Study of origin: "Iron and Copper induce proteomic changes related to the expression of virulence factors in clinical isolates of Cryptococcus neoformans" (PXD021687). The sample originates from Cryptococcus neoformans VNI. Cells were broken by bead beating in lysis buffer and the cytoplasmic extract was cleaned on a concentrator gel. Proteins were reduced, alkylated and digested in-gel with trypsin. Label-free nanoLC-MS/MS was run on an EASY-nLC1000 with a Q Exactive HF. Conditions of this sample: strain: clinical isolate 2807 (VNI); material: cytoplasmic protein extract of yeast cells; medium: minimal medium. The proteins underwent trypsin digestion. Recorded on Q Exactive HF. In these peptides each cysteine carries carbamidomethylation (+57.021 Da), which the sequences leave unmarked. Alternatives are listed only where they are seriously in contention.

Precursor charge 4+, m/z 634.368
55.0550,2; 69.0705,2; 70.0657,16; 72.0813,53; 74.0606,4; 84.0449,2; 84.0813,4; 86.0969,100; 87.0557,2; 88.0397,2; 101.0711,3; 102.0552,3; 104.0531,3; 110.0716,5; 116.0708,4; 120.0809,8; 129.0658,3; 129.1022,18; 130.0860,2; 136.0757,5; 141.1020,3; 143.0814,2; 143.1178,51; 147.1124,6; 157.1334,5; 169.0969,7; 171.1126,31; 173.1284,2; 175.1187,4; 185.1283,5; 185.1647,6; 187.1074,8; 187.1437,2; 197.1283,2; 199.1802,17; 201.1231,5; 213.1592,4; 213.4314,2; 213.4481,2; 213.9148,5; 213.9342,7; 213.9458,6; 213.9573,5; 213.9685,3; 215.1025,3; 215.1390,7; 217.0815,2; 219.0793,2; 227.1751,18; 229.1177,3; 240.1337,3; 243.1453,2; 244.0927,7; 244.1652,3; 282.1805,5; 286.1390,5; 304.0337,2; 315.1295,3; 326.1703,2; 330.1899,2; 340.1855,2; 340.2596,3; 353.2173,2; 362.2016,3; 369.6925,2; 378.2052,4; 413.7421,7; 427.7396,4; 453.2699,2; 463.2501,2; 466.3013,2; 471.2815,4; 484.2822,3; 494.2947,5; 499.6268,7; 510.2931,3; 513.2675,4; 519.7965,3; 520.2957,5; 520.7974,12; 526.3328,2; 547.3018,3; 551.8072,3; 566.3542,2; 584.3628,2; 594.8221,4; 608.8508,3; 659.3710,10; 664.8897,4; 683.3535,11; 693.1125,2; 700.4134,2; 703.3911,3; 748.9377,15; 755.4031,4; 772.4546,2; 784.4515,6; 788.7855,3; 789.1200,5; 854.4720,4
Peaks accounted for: y1 +K = 147.1124; y1(2+) = 74.0606; y3 +SQ = 362.2016; y4 +T = 463.2501; y6 +PV = 659.3710; y6(2+) = 330.1899; y7 +L = 772.4546; y9(2+) +SK = 494.2947; y10(2+) +D = 551.8072; y12(2+) +LI = 664.8897; y13(2+) +A = 700.4134; y14(2+) +P = 748.9377; y14(3+) = 499.6268; y15(2+) +A = 784.4515; y22(3+) = 788.7855; b2 +AV = 171.1126; b5 +ENV = 513.2675; b7 +NK = 755.4031; b7(2+) = 378.2052; b8 +V = 854.4720; b8(2+) = 427.7396; b9(2+) +I = 484.2822; b10(2+) +A = 519.7965; y1-H2O = 129.1022; y1-NH3 = 130.0860; b7-NH3(2+) = 369.6925; a2 = 143.1178; internal AP-CO = 141.1020; internal IA-CO = 157.1334; internal AP = 169.0969; internal VT-CO = 173.1284; internal IA = 185.1283; internal VI-CO = 185.1647; internal PV = 197.1283; internal LI-CO = 199.1802; internal VT = 201.1231; internal VI = 213.1592; internal LI = 227.1751; internal VE = 229.1177; internal APA = 240.1337; internal NK = 243.1453; internal EN = 244.0927; internal IAP = 282.1805; internal IAPA = 353.2173; internal PALID = 510.2931; P immonium = 70.0657; V immonium = 72.0813; E-H2O immonium = 84.0449; K-NH3 immonium = 84.0813; L/I immonium = 86.0969; N immonium = 87.0557; D immonium = 88.0397; Q immonium = 101.0711; E immonium = 102.0552; y22(3+) 13C = 789.1200
Peptide: AVENVNKVIAPALIDSKLPVTSQK
Assignment confidence: confident
Modifications: none; Theoretical neutral mass: 2533.4479 Da; Explained intensity: 74%; From protein: phosphopyruvate hydratase (CNAG_03072, J9VGV0)